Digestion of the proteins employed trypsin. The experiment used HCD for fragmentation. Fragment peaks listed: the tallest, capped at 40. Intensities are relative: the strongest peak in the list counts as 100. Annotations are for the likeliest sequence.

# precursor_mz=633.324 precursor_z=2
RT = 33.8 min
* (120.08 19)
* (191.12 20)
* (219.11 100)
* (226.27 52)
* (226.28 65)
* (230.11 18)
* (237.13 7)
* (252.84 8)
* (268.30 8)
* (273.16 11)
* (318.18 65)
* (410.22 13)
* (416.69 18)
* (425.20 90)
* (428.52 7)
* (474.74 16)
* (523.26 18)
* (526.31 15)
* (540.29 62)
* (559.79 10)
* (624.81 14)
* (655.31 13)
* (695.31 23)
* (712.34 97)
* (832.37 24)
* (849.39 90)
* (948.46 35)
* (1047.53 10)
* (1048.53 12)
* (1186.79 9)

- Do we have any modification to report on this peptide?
  Nope.

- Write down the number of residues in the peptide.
  12 residues.

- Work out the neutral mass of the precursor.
  (m/z − 1.00728) × 2 = 1264.633 Da.

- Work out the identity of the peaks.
  230.11: y2
540.29: y5
655.31: y6
712.34: y7
849.39: y8
425.20: y8²⁺
948.46: y9
474.74: y9²⁺
1047.53: y10
559.79: y11²⁺
219.11: b2
318.18: b3
523.26: y5-NH3
695.31: y7-NH3
832.37: y8-NH3
416.69: y8-NH3²⁺
191.12: a2
624.81: p-NH3²⁺
237.13: int VH
120.08: imm(F)

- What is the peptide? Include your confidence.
  FAVVHGDGPRPN
Reliability: firm, 99%

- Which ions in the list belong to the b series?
  b2 and b3.

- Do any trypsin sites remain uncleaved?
  No missed sites.

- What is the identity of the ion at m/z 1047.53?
  That peak, m/z 1047.53, is y10: the last 10 residues (VVHGDGPRPN), charge 1+.

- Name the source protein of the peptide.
  Eukaryotic translation initiation factor 3 subunit B (CHLRE_03g190100v5, A8IRV6, Chlamydomonas reinhardtii), residues 484 to 495.